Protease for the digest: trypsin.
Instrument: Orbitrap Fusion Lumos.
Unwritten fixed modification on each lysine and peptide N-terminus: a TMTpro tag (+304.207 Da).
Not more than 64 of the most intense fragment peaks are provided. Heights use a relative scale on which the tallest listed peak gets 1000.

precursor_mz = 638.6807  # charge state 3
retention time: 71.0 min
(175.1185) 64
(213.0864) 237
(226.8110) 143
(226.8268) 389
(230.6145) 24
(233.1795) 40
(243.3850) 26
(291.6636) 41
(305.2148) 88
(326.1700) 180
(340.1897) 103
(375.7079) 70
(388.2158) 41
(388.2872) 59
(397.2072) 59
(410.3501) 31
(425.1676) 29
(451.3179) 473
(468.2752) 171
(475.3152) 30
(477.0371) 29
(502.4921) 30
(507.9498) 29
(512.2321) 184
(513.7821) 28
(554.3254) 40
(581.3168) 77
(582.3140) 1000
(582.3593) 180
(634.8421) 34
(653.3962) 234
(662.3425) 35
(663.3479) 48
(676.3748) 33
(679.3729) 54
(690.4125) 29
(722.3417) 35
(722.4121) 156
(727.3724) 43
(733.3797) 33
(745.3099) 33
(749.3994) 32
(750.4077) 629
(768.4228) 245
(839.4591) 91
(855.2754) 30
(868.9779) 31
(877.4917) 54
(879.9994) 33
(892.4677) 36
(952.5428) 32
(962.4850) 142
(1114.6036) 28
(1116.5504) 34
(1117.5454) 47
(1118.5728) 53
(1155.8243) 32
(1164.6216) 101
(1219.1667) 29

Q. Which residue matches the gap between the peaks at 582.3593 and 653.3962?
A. Subtraction gives 71.0369, which matches the residue mass of alanine (A) (71.0371).

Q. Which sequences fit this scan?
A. YNPAPDLADAMK
Confidence: 99%
Could also be: nothing close

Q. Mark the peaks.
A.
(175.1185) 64 n/a
(213.0864) 237 int. PD
(226.8110) 143 n/a
(226.8268) 389 n/a
(230.6145) 24 n/a
(233.1795) 40 n/a
(243.3850) 26 n/a
(291.6636) 41 n/a
(305.2148) 88 whole tag
(326.1700) 180 int. PDL
(340.1897) 103 n/a
(375.7079) 70 y4-H2O²⁺
(388.2158) 41 n/a
(388.2872) 59 n/a
(397.2072) 59 int. APDL
(410.3501) 31 n/a
(425.1676) 29 n/a
(451.3179) 473 y1
(468.2752) 171 b1
(475.3152) 30 n/a
(477.0371) 29 n/a
(502.4921) 30 n/a
(507.9498) 29 n/a
(512.2321) 184 int. PDLAD
(513.7821) 28 n/a
(554.3254) 40 a2
(581.3168) 77 n/a
(582.3140) 1000 b2
(582.3593) 180 y2
(634.8421) 34 n/a
(653.3962) 234 y3
(662.3425) 35 b3-NH3
(663.3479) 48 n/a
(676.3748) 33 n/a
(679.3729) 54 b3
(690.4125) 29 n/a
(722.3417) 35 n/a
(722.4121) 156 a4
(727.3724) 43 n/a
(733.3797) 33 b4-NH3
(745.3099) 33 n/a
(749.3994) 32 n/a
(750.4077) 629 b4
(768.4228) 245 y4
(839.4591) 91 y5
(855.2754) 30 n/a
(868.9779) 31 n/a
(877.4917) 54 n/a
(879.9994) 33 n/a
(892.4677) 36 n/a
(952.5428) 32 y6
(962.4850) 142 b6
(1114.6036) 28 n/a
(1116.5504) 34 n/a
(1117.5454) 47 n/a
(1118.5728) 53 n/a
(1155.8243) 32 n/a
(1164.6216) 101 y8
(1219.1667) 29 n/a

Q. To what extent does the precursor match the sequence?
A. The theoretical m/z is 638.6811, which gives an error of -0.6 ppm.

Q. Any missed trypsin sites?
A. It has none.

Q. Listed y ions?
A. y1, y2, y3, y4, y5, y6 and y8.

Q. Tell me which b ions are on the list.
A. b1, b2, b3, b4 and b6.